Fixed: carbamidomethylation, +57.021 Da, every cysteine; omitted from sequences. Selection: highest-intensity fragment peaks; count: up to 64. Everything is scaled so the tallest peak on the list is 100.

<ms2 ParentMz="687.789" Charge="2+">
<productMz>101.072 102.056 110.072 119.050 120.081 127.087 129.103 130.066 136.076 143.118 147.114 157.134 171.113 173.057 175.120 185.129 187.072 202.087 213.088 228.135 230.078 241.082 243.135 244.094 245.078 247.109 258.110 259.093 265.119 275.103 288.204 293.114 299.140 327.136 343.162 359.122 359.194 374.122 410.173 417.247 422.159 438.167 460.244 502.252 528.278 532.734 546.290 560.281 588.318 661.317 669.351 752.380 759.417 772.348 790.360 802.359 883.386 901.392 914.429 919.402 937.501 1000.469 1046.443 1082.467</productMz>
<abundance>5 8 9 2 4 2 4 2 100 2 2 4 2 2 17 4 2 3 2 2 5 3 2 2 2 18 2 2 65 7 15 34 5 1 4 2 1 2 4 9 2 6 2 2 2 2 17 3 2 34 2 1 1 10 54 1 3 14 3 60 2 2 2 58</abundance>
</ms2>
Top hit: EYYEEDEELR
Reliability: very high, 99%
Other contenders: none in contention
PTMs: none
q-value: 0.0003
Precursor neutral mass: 1373.563 Da
Annotation: a1 102.056 | imm(Y) 136.076 | y1 175.120 | internal EE-H2O 241.082 | internal EL 243.135 | internal ED 245.078 | internal EE 259.093 | a2 265.119 | b2-H2O 275.103 | y2 288.204 | b2 293.114 | internal YY-CO 299.140 | internal YY 327.136 | internal EED 374.122 | y3 417.247 | internal YEE 422.159 | b3-H2O 438.167 | y4-H2O 528.278 | y8-H2O++ 532.734 | y4 546.290 | y5 661.317 | y6-H2O 772.348 | y6 790.360 | y7-H2O 901.392 | y7 919.402 | y8 1082.467

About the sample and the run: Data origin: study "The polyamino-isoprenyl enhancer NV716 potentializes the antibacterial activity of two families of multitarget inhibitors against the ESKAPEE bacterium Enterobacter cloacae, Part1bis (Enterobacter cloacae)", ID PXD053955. In terms of species, the sample is from Enterobacter cloacae. Conditions of this sample: strain: ATCC 23355; material: cell lysate; extract: streptavidin enrichment of click-labelled proteins. Digestion of the proteins employed trypsin. The experiment used Q Exactive Plus as its mass spectrometer. Fragment peaks have been charge-reduced to 1+ wherever their charge could be determined.